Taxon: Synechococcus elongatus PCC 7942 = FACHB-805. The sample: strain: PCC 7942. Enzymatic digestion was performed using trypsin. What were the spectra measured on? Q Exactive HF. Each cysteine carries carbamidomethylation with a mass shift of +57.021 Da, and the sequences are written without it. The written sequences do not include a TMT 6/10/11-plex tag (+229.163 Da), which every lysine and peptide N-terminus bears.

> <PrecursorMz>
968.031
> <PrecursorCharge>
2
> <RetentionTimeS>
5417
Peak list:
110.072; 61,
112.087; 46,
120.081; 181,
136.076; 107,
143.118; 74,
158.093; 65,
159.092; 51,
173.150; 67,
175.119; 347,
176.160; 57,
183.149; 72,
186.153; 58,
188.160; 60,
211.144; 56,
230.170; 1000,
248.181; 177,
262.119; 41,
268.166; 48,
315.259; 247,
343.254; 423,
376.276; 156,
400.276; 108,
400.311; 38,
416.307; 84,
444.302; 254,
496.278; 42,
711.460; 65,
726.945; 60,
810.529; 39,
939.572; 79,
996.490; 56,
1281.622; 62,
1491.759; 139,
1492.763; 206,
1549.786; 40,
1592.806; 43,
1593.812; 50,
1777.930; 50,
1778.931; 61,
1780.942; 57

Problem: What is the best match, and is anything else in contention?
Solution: {"LTPLGVEIFNFQGDR": "99%"}

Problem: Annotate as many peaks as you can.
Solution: {"intact tag": 230.170, "b1": 343.254, "y1": 175.119, "b2": 444.302, "a1": 315.259, "y13+i": 1492.763, "imm. F": 120.081, "y13": 1491.759, "a2": 416.307, "b7": 939.572, "int(PL-CO)": 183.149, "y1-NH3": 158.093, "b5": 711.460, "y11": 1281.622, "int(PL)": 211.144, "y8": 996.490, "y14+i": 1593.812, "int(PLG)": 268.166, "imm. R-NH3": 112.087, "y14": 1592.806, "int(PLGVE)": 496.278, "int(FN)": 262.119, "b6": 810.529}

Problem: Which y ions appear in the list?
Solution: y1, y8, y11, y13 and y14.